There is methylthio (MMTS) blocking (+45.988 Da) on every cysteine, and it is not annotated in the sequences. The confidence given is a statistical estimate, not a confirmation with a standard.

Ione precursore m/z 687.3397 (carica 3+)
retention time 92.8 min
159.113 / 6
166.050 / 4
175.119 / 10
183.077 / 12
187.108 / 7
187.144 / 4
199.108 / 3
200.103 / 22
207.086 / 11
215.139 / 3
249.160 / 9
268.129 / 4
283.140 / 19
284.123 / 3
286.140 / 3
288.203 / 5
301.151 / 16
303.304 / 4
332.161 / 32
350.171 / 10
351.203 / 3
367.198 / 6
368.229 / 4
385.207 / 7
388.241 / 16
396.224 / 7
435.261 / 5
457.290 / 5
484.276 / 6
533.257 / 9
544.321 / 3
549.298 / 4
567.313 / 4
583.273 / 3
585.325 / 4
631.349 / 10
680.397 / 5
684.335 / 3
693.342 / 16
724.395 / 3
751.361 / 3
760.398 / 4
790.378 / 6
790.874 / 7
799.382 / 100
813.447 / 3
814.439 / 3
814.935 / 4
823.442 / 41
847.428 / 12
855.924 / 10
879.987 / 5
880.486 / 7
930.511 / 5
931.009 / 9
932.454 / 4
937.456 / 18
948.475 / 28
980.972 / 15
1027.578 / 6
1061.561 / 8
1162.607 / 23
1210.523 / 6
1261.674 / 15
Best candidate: VSYIPDEQITQGPEN[Deamidated]GRR
Match probability: 85%
Modifications: deamidation on N15
Calculated mass: 2058.9970 Da
Share of listed intensity explained: 43%
Bonds covered: 7 of 17
Protein match: Insulin-like growth factor 2 mRNA-binding protein 1 (Igf2bp1, O88477)
Organism: Mus musculus
Precursor neutral mass: 2058.997 Da
Annotation:
175.12: y1+
388.24: y3+
693.34: y12++
799.38: y14++
855.92: y15++
937.46: y16++
980.97: y17++
187.11: b2+
350.17: b3+
684.34: y12-H2O++
790.38: y14-H2O++
790.87: y14-NH3++
332.16: b3-H2O+
159.11: a2+
283.14: int(QGP)
284.12: int(GPE)
583.27: int(PDEQI)

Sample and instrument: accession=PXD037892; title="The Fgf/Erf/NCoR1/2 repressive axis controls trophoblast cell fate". The origin of the sample is Mus musculus. The sample: strain: TSGFP trophoblast stem cell line; material: trophoblast stem cells; genotype: Tbl1x-3xFlag overexpression; treatment: PD0325901; dose: 3 µM; extract: anti-FLAG co-immunoprecipitation of nuclear extract, on-bead digest; method: Q Exactive HF. For digestion, trypsin was used. Which fragmentation method? HCD.